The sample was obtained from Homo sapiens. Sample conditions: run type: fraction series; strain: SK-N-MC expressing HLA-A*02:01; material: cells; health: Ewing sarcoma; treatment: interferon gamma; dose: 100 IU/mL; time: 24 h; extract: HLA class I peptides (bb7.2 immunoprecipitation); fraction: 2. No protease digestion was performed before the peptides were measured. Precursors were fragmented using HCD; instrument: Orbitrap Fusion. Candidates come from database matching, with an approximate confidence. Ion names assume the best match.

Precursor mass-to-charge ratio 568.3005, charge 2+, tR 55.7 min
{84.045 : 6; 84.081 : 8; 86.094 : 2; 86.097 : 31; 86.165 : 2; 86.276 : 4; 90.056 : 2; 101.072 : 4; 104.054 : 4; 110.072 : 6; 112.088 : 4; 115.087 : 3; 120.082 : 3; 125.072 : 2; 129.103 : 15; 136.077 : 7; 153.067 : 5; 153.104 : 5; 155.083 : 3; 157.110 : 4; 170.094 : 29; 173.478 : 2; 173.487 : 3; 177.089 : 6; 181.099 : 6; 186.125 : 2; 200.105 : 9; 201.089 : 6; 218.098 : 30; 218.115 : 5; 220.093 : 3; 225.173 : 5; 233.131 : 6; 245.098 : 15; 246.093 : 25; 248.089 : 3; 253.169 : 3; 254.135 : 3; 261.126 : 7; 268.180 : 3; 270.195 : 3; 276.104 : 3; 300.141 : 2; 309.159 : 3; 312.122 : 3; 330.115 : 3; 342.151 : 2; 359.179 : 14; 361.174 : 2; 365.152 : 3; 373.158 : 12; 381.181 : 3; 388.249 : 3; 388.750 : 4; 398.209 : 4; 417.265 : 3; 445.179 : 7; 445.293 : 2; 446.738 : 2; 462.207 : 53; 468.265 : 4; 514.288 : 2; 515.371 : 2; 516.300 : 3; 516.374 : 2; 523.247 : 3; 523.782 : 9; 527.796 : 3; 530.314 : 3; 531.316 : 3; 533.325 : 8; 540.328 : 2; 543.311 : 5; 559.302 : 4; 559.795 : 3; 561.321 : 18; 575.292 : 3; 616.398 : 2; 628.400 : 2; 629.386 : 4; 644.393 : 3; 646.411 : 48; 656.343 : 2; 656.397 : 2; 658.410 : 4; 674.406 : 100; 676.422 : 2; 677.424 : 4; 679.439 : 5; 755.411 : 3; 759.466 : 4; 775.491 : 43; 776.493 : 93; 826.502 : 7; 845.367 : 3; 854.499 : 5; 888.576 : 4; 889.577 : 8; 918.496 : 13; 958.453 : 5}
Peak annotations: 90.056 is y(1), 218.115 is y(2), 365.152 is y(3), 462.207 is y(4), 575.292 is y(5), 270.195 is b(2), 417.265 is b(3), 561.321 is b(5), 674.406 is b(6), 918.496 is b(8), 523.782 is b(9)^2, 200.105 is y(2)-H2O, 201.089 is y(2)-NH3, 398.209 is y(4)-CH4SO, 445.179 is y(4)-NH3, 253.169 is b(2)-NH3, 543.311 is b(5)-H2O, 656.397 is b(6)-H2O, 854.499 is b(8)-CH4SO, 533.325 is a(5), 646.411 is a(6), 559.302 is p-H2O^2, 559.795 is p-NH3^2, 373.158 is PM(+15.99)Q internal, 84.045 is Imm-Q-NH3, 86.097 is Imm-L/I, 101.072 is Imm-Q, 104.054 is Imm-M, 112.088 is Imm-R-NH3, 120.082 is Imm-F
Hits:
* RIFGSIPM(+15.99)QA: almost certain
Modifications: oxidation on M8; Molecular formula: C50H82N14O14S; Theoretical neutral mass: 1134.5856 Da; Precursor error: +0.8 ppm; Bond coverage: 7 of 9; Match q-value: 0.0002; Source protein: Zinc finger CCHC domain-containing protein 8 (ZCCHC8, Q6NZY4); Location: 383-392; Precursor neutral mass: 1134.586 Da
Likely interfering peptide: NMIPYLRKV/2 at m/z 567.33, with 246.093 is b(2), 359.179 is b(3), 515.371 is y(4), 775.491 is y(6), 888.576 is y(7)